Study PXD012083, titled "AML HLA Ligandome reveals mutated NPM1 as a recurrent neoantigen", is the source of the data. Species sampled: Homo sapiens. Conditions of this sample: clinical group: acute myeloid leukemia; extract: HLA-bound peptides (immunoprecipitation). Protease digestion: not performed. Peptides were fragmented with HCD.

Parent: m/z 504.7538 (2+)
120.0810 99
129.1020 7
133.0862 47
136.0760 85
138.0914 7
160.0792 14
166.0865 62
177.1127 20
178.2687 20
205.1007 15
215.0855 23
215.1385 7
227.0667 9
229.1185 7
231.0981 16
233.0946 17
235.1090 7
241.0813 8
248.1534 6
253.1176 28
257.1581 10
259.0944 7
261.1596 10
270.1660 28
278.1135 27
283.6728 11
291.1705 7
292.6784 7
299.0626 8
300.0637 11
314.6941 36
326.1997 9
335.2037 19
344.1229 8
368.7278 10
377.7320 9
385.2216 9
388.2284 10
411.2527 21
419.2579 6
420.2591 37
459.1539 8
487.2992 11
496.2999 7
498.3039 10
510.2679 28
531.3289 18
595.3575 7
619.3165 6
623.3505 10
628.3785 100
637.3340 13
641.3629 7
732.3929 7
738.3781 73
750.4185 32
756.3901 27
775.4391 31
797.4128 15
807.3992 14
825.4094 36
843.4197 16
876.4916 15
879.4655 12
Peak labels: 166.09 [y1 +F], 253.12 [y2 +S], 637.33 [y5 +RLD], 750.42 [y6 +L], 879.47 [y7 +E], 259.09 [b2 +EE], 641.36 [b5 +LRL], 756.39 [b6 +D], 843.42 [b7 +S], 235.11 [y2-H2O], 619.32 [y5-H2O], 732.39 [y6-H2O], 241.08 [b2-H2O], 510.27 [b4-H2O], 623.35 [b5-H2O], 738.38 [b6-H2O], 825.41 [b7-H2O], 231.10 [a2], 385.22 [internal-RLD], 498.30 [internal-LRLD], 120.08 [immonium F]
Putative peptide: EELRLDSF
Confidence: high
Next best: none found
PTMs: none | Chemical formula: C44H69N11O16 | Cleavages seen: 6 of 7 | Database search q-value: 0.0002